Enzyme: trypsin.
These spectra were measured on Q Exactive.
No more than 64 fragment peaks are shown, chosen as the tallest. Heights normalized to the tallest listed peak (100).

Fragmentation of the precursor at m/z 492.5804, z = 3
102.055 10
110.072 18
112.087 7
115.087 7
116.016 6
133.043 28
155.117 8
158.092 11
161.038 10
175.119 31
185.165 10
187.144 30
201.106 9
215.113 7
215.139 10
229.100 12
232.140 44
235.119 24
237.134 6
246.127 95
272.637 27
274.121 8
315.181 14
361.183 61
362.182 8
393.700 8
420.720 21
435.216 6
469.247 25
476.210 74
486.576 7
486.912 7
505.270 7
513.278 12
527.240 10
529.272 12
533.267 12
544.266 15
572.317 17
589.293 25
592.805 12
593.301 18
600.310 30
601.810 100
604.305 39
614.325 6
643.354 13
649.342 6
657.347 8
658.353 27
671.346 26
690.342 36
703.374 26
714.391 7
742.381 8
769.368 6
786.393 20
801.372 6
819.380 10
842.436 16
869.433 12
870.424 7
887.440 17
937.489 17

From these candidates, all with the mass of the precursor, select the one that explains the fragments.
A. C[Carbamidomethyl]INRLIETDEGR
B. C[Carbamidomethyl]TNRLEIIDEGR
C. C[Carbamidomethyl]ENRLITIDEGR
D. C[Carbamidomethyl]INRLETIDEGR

Option D: C[Carbamidomethyl]INRLETIDEGR. Match counts for b and y ions: 11 for A, 7 for B, 10 for C and 16 for D.

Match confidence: 0.99
Ion assignments:
102.055,immonium E
112.087,immonium R-NH3
133.043,a1
158.092,y1-NH3
175.119,y1
187.144,internal-TI-CO
215.113,y2-NH3
215.139,internal-TI
232.140,y2
246.127,a2
272.637,b4++
274.121,b2
361.183,y3
393.700,b6++
435.216,b7-H2O++
476.210,y4
486.576,precursor-H2O+++
486.912,precursor-H2O+++ iso1
513.278,internal-NRLE
527.240,b4-NH3
544.266,b4
589.293,y5
592.805,y10-H2O++
593.301,y10-NH3++
601.810,y10++
649.342,y11-H2O++
657.347,b5
658.353,y11++
690.342,y6
769.368,b6-NH3
786.393,b6
801.372,y7-H2O
819.380,y7
869.433,b7-H2O
887.440,b7